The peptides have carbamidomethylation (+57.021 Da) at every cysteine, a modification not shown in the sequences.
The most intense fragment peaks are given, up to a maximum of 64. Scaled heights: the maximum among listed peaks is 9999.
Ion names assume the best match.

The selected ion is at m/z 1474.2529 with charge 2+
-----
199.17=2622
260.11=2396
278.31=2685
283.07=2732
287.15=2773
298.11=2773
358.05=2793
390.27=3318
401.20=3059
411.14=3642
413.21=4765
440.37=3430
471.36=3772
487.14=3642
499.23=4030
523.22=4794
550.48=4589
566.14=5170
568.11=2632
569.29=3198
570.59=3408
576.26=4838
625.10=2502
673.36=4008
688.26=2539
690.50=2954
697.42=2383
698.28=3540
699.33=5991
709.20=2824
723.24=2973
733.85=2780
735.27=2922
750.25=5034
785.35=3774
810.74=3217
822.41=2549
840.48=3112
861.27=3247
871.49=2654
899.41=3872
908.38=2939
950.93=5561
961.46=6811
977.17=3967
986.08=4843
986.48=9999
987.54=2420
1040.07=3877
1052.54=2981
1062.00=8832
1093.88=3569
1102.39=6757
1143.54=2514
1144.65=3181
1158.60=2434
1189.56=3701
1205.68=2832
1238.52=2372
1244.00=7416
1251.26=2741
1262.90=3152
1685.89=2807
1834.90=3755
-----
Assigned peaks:
199.17,a2+
260.11,y2+
487.14,y5+
673.36,y7+
871.49,y9-H2O+
986.48,y10+
987.54,y10+ iso1
1143.54,b10-NH3+
1262.90,y12+
1685.89,b14+
Likeliest peptide: LLLDAYQEVDNYFTYIPTDVSGGILK
Match confidence: tentative, 60%
Alternative assignments: something else [tentative, 40%]
Measured neutral mass: 2946.491 Da

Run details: The material is from Trichodesmium erythraeum IMS101. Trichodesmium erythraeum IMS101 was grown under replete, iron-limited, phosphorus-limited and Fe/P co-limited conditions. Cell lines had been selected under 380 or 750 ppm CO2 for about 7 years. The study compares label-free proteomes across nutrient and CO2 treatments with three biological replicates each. Experimental condition: strain: IMS101. Digestion was done with trypsin. The mass spectrometer used for acquisition was Orbitrap Fusion. Expect fragment mass errors of up to 0.5 m/z.